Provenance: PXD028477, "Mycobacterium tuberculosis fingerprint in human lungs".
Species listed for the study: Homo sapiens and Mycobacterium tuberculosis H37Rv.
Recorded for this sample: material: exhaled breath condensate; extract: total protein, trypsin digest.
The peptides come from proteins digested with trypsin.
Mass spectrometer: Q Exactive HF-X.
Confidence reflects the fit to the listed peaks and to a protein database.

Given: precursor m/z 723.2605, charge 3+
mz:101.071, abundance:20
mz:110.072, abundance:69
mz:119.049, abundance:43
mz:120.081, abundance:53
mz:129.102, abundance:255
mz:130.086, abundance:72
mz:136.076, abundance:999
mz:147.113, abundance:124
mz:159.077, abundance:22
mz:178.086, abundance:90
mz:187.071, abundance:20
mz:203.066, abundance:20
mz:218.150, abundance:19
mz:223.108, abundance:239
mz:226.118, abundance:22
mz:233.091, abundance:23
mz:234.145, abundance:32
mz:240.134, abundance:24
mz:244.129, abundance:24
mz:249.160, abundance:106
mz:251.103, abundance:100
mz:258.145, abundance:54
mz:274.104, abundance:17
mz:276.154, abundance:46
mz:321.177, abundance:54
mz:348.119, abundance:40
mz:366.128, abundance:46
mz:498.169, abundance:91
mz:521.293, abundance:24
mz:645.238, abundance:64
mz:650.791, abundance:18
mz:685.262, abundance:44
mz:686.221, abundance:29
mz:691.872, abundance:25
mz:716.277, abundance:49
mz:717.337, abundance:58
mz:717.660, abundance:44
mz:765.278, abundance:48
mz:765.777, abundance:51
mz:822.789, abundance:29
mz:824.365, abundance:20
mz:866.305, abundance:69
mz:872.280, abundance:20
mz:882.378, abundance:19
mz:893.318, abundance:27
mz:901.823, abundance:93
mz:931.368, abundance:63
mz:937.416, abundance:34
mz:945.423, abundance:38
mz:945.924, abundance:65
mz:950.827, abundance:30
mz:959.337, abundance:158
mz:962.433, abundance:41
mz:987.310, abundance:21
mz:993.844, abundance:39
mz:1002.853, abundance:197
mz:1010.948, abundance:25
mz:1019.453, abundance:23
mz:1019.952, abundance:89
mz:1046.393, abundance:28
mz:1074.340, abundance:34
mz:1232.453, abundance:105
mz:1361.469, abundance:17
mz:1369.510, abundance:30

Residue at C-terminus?
Lysine [K].

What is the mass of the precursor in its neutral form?
2166.760 Da = 3 × (m/z − 1.00728).

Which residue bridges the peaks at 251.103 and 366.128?
The step is 115.025; aspartate (D) has residue mass 115.027 and matches it.

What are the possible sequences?
YSDASDC[+57.0215]HGEDSQAFC[+119.0041]EK - high, 90%

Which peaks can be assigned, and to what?
Imm-Y at 136.076, y1-H2O+ at 129.102, a2+ at 223.108, y17++ at 1002.853, y16++ at 959.337, y1+ at 147.113, y10+ at 1232.453, b2+ at 251.103, y15++ at 901.823, y3+ at 498.169, y1-NH3+ at 130.086, y14++ at 866.305, Imm-H at 110.072, y4+ at 645.238, y7+ at 931.368, y2-H2O+ at 258.145, Imm-F at 120.081, y12++ isotope at 765.777, y5+ at 716.277, y12++ at 765.278, b3+ at 366.128, y2+ at 276.154, y11++ at 685.262, b3-H2O+ at 348.119, y17-H2O++ at 993.844, y11+ at 1369.510, y16-NH3++ at 950.827, y13++ at 822.789, y8+ at 1046.393, y15-NH3++ at 893.318, b2-H2O+ at 233.091, int AS at 159.077, int SD at 203.066, Imm-Q at 101.071, int DA at 187.071, int SDA at 274.104

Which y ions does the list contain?
y1, y2, y3, y4, y5, y7, y8, y10, y11, y12, y13, y14, y15, y16 and y17.

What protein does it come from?
Alpha-2-macroglobulin (A2M, P01023, Homo sapiens), residues 272 to 289.